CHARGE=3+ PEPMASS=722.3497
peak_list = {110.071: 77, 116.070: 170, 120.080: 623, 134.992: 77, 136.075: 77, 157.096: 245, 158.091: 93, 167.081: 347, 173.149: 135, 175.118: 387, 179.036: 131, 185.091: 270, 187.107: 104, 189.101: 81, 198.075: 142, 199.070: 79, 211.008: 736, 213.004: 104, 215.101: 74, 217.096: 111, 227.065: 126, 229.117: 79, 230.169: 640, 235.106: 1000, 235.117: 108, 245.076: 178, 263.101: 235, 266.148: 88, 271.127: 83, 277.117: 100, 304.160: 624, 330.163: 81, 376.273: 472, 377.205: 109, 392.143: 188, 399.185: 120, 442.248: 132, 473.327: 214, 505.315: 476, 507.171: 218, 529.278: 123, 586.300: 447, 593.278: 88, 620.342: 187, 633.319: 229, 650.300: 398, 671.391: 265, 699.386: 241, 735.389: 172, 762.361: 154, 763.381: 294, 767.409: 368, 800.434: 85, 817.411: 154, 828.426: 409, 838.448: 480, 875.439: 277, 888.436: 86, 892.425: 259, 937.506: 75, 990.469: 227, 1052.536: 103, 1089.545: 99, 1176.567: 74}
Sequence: [TMT6plex]-M[Oxidation]ESGIEPSVDLETLDER [fairly high]
Explained intensity: 39%; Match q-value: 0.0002; Source protein: Glucose-induced degradation protein 8 homolog (GID8, Q9NWU2); Residues: 51-67; Protein's organism: Homo sapiens; Measured neutral mass: 2164.027 Da
Fragment matches: 230.17 -> tag ion; 304.16 -> y2; 586.30 -> b4-64; 828.43 -> b6-64; 650.30 -> b4; 175.12 -> y1; 763.38 -> b5; 875.44 -> y7; 892.43 -> b6; 699.39 -> b5-64; 633.32 -> y5; 990.47 -> y8; 735.39 -> a5; 762.36 -> y6; 442.25 -> b2-64; 529.28 -> b3-64; 399.19 -> internal PSVD; 377.21 -> b1; 1089.55 -> y9; 158.09 -> y1-17; 593.28 -> b3; 330.16 -> internal TLD; 1176.57 -> y10

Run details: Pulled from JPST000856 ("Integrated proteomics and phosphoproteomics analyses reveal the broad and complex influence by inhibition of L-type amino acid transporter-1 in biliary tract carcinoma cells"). Origin (species): Homo sapiens. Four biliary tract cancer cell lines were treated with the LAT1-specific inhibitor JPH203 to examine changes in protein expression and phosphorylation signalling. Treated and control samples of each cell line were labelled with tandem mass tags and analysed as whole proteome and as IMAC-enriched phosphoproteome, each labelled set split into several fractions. Proteins were digested with trypsin. Instrument = Q Exactive.